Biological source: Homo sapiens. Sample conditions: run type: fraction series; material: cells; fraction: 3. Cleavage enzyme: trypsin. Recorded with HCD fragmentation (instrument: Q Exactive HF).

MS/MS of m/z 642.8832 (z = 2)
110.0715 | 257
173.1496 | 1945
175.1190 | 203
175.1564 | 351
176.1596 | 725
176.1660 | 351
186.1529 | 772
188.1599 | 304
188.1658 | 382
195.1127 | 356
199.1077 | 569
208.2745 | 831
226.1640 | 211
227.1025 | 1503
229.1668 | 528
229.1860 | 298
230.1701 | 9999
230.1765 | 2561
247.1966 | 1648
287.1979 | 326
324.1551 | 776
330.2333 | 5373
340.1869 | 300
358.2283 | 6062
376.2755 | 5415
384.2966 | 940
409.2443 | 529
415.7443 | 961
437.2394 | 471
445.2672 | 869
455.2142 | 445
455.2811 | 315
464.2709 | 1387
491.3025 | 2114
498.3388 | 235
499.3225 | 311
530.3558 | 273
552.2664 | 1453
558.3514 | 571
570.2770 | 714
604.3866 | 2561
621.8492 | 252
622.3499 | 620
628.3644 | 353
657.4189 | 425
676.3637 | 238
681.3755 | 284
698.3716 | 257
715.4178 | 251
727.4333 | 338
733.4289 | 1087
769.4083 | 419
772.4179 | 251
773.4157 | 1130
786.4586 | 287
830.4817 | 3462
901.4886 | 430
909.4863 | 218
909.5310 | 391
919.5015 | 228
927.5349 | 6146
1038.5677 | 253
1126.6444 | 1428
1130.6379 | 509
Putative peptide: (+229.16)-QPPEIDK(+229.16)
P(correct): 0.99
PTMs: a TMT 6/10/11-plex tag on the N-terminus and a TMT 6/10/11-plex tag on K7
Formula: C52[13C]8H99N11[15N]2O17
Precursor mass error: +2.1 ppm
Share of listed intensity explained: 69%
Bonds covered: 6 of 6
Protein's organism: Homo sapiens
Order not shown by the fragments: none
Assigned peaks: PP internal (195.1127), PE-CO internal (199.1077), PE internal (227.1025), tag ion (230.1701), PPE internal (324.1551), a1 (330.2333), PEI internal (340.1869), b1 (358.2283), y1 (376.2755), y5++ (415.7443), PPEI internal (437.2394), PEID internal (455.2142), b2 (455.2811), y6++ (464.2709), y2 (491.3025), PPEID internal (552.2664), y3 (604.3866), b4 (681.3755), y4-H2O (715.4178), y4 (733.4289), y5 (830.4817), b6 (909.4863), y6-H2O (909.5310), y6 (927.5349)